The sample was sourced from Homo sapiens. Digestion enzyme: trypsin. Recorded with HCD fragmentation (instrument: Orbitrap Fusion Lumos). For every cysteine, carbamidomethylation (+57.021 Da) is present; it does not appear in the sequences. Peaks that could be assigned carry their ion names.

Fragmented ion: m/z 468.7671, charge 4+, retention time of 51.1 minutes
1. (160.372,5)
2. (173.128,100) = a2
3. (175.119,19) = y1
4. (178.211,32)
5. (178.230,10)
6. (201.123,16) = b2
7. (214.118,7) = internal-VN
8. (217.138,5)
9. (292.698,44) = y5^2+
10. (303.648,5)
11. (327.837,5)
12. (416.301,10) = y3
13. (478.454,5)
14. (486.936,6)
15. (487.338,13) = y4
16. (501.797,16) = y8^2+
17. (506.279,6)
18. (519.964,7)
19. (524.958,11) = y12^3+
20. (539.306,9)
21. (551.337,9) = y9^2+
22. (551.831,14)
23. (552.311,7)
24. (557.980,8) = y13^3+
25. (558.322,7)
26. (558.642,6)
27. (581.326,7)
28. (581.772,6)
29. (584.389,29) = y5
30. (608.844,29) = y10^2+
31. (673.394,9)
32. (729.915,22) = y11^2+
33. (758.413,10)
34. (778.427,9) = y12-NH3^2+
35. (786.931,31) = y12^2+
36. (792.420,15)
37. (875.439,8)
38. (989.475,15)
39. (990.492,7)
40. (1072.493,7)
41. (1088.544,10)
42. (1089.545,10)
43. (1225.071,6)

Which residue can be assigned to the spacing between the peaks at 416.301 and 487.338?
Observed 71.037, residue mass 71.037, matched to alanine (A).

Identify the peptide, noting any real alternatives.
TVVNK[+114.0429]DVFRDPALKR
Probability correct: 99%